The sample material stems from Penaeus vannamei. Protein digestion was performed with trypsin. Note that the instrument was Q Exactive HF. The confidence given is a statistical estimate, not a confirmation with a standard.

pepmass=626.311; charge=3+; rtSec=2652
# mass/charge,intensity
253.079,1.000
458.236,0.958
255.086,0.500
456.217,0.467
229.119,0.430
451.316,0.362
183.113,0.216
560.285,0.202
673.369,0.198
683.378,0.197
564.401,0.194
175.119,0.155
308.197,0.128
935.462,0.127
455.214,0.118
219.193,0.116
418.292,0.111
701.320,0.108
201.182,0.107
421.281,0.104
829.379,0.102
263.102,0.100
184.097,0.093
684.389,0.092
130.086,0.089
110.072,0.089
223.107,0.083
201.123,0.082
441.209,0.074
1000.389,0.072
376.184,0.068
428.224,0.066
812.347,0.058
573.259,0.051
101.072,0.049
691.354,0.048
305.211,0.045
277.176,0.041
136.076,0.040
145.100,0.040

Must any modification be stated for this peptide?
No, none to report.

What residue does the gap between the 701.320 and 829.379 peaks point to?
Gap: 128.059 | Match: glutamine (Q) | Residue mass: 128.059

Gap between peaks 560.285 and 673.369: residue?
It works out to 113.084, which fits leucine or isoleucine (L/I) (residue mass 113.084).

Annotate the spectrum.
175.12 -> y1 +R, 458.24 -> y4 +PGE, 573.26 -> y5 +D, 701.32 -> y6 +Q, 829.38 -> y7 +Q, 560.29 -> b5, 673.37 -> b6 +L, 935.46 -> b8 +FD, 441.21 -> y4-NH3, 812.35 -> y7-NH3, 308.20 -> PPL internal, 376.18 -> LFD internal, 421.28 -> PPLL internal, 683.38 -> PPLLFD internal, 101.07 -> Imm-Q, 110.07 -> Imm-H

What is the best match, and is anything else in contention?
HDPPLLFDIQQDPGER, 99%

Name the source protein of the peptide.
Putative arylsulfatase A isoform X3 (C7M84_022822, A0A423U5J8), residues 168 to 183.

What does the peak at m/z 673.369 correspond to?
You are looking at b6 at m/z 673.369, which corresponds to the first 6 residues (HDPPLL), charge 1+.

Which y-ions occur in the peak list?
y1, y4, y5, y6 and y7.